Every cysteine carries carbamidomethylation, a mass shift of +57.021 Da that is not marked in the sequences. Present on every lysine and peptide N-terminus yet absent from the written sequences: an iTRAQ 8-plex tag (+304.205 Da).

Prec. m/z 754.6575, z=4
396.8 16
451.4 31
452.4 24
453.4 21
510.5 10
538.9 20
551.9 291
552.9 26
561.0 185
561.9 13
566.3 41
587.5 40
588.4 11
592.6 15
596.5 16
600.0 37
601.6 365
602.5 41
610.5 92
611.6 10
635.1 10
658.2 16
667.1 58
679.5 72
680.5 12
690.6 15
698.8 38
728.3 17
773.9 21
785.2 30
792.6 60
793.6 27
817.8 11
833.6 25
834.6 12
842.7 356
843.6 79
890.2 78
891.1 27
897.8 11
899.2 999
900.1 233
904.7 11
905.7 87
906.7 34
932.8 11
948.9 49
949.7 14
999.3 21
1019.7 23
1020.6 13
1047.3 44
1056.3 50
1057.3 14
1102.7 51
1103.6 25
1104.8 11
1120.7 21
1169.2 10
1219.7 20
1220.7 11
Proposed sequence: FVQLINTVLN[Deamidated]GDQHFM[Oxidation]SALDK (0.75); FVQLINTVLN[Deamidated]GDQH[Oxidation]FMSALDK (0.10)
The fragments leave the site open.
Measured neutral mass: 3014.601 Da
Peaks accounted for (best match):
396.8 16 none
451.4 31 y1
452.4 24 b1
453.4 21 none
510.5 10 none
538.9 20 none
551.9 291 b7-H2O²⁺
552.9 26 none
561.0 185 b7²⁺
561.9 13 none
566.3 41 none
587.5 40 none
588.4 11 none
592.6 15 none
596.5 16 none
600.0 37 none
601.6 365 none
602.5 41 none
610.5 92 b8²⁺
611.6 10 none
635.1 10 none
658.2 16 none
667.1 58 none
679.5 72 none
680.5 12 none
690.6 15 none
698.8 38 none
728.3 17 none
773.9 21 none
785.2 30 none
792.6 60 b4
793.6 27 b4 13C
817.8 11 none
833.6 25 none
834.6 12 none
842.7 356 y12²⁺
843.6 79 none
890.2 78 none
891.1 27 none
897.8 11 none
899.2 999 y13²⁺
900.1 233 none
904.7 11 none
905.7 87 b5
906.7 34 b5 13C
932.8 11 none
948.9 49 none
949.7 14 none
999.3 21 none
1019.7 23 b6
1020.6 13 b6 13C
1047.3 44 none
1056.3 50 none
1057.3 14 none
1102.7 51 b7-H2O
1103.6 25 none
1104.8 11 none
1120.7 21 b7
1169.2 10 none
1219.7 20 none
1220.7 11 none

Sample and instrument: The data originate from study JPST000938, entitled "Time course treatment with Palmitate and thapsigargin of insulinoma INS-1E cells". The sample was sourced from Rattus rattus. Experimental condition: material: INS-1E insulinoma cells; strain: INS-1E. The protease here was trypsin. How were the spectra acquired? On LTQ Orbitrap Velos, using CID. Low-resolution MS/MS; allow 0.5 m/z on fragment masses.